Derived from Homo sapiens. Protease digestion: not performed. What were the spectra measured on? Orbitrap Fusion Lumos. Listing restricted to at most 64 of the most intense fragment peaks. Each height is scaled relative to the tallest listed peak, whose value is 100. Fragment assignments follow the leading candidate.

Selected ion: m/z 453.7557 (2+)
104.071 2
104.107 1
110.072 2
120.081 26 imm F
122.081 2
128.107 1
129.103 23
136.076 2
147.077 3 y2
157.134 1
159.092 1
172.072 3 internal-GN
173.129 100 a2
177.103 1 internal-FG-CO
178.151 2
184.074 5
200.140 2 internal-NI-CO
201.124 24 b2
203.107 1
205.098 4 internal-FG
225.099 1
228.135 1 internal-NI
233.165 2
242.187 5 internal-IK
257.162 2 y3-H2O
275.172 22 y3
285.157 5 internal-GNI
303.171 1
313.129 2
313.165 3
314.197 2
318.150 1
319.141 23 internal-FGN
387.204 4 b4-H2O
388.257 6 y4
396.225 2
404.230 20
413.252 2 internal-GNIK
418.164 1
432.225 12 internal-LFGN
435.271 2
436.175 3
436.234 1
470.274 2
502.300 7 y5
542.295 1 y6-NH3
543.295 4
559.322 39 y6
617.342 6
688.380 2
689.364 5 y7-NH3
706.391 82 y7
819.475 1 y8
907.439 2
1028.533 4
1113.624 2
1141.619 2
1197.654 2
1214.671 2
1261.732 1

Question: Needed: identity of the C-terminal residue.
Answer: Alanine, A.

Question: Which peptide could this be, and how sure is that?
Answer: SLFGNIKGA
P(correct): 99%
Alternative assignments: nothing close

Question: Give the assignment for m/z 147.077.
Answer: The annotation at m/z 147.077 is y2, which stands for the last 2 residues (GA), charge 1+.